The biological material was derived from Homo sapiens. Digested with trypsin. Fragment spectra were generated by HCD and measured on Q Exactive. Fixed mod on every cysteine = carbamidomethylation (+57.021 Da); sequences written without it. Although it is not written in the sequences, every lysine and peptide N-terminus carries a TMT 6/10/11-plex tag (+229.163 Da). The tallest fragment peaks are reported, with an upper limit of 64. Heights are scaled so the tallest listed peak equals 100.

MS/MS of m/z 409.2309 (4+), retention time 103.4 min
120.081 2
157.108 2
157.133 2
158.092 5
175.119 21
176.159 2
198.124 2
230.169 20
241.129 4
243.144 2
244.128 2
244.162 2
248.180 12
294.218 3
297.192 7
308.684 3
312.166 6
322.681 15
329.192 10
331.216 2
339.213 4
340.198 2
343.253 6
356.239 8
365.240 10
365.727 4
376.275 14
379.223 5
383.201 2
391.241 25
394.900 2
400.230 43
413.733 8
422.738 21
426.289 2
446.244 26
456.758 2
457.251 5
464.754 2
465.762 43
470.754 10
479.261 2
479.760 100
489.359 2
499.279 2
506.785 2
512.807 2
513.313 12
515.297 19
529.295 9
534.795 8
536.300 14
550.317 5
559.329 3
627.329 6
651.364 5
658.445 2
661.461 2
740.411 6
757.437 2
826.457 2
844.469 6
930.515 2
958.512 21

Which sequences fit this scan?
REELSNVLAAM[Oxidation]R
P(correct): 0.85

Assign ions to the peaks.
y(1)-H2O+ = 157.108, y(1)-NH3+ = 158.092, y(1)+ = 175.119, whole tag = 230.169, b(3)++ = 322.681, y(3)-CH4SO+ = 329.192, b(4)++ = 379.223, y(4)-CH4SO+ = 400.230, b(5)-H2O++ = 413.733, b(5)++ = 422.738, b(6)-H2O++ = 470.754, b(6)++ = 479.760, y(5)-CH4SO+ = 513.313, b(7)++ = 529.295, b(3)-NH3+ = 627.329, b(4)-NH3+ = 740.411, b(4)+ = 757.437, b(5)-H2O+ = 826.457, b(5)+ = 844.469, a(6)+ = 930.515, b(6)+ = 958.512

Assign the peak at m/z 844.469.
m/z 844.469 is identified as b(5)+, representing the first 5 residues (REELS), charge 1+.

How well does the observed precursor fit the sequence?
That is an error of +7.6 ppm, since the calculated m/z is 409.2278.

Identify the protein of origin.
Large ribosomal subunit protein eL36 (RPL36, Q9Y3U8), residues 87 to 98.